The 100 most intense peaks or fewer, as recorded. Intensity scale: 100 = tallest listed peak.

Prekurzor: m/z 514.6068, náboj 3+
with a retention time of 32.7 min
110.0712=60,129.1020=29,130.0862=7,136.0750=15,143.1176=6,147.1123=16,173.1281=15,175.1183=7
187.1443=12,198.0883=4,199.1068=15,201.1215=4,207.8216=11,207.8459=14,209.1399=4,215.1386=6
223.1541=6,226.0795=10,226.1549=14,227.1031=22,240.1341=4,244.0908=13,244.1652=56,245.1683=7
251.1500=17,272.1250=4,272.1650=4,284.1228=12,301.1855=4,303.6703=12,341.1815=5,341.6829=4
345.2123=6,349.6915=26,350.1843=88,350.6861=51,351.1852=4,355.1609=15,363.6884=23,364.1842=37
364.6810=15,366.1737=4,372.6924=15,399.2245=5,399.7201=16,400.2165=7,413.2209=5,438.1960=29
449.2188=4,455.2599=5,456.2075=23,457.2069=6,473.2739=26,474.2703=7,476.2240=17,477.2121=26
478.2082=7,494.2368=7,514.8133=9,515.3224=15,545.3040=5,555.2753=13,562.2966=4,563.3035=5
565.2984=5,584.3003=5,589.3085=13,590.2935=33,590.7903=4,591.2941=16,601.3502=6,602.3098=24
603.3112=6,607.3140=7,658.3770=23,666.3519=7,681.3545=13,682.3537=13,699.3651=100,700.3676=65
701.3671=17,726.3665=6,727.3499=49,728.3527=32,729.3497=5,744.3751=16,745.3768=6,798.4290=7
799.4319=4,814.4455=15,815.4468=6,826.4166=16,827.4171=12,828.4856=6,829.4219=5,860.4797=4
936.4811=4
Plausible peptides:
- QDIHIHVPEGATPK, 99%
PTMs: none; Monoisotopic mass: 1540.7998 Da; Precursor error: -0.8 ppm; Share of listed intensity explained: 76%; Residues whose order the peaks leave open: Q1-D2, I3-H4, G10-A11
Marked peaks: immonium H (110.0712); y1-H2O (129.1020); y1-NH3 (130.0862); y1 (147.1123); TP internal (199.1068); IH-CO internal (223.1541); b2-H2O (226.0795); y2-H2O (226.1549); PE internal (227.1031); b2 (244.0908); y2 (244.1652); y2 iso1 (245.1683); IH internal (251.1500); PEG internal (284.1228); y7-H2O^2 (341.1815); y7-H2O^2 iso1 (341.6829); y3 (345.2123); y7^2 (350.1843); y7^2 iso1 (350.6861); y7^2 iso2 (351.1852); PEGA internal (355.1609); b6-H2O^2 (363.6884); b6-NH3^2 (364.1842); DIH internal (366.1737); b6^2 (372.6924); y4-NH3 (399.2245); y8^2 (399.7201); b7-H2O^2 (413.2209); y5-H2O (455.2599); PEGAT internal (456.2075); PEGAT internal iso1 (457.2069); y5 (473.2739); b4-H2O (476.2240); b4-NH3 (477.2121); b4 (494.2368); b10-NH3^2 (555.2753); y6-H2O (584.3003); b5-H2O (589.3085); b5-NH3 (590.2935); b5-NH3 iso1 (591.2941); y6 (602.3098); y6 iso1 (603.3112); b5 (607.3140); y7-H2O (681.3545); y7 (699.3651); y7 iso1 (700.3676); y7 iso2 (701.3671); b6-H2O (726.3665); b6-NH3 (727.3499); b6-NH3 iso1 (728.3527); b6-NH3 iso2 (729.3497); b6 (744.3751); b6 iso1 (745.3768); y8 (798.4290); y8 iso1 (799.4319); b7-NH3 (826.4166); b7-NH3 iso1 (827.4171)

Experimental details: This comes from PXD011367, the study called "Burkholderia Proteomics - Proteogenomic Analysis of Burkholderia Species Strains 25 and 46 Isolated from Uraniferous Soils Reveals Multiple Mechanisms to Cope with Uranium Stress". Organism: Burkholderia sp. H5.7(2011). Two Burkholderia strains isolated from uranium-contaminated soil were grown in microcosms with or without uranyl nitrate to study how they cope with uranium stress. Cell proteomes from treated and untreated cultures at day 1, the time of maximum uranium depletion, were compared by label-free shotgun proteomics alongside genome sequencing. The peptides come from proteins digested with trypsin. For these measurements the instrument was Q Exactive.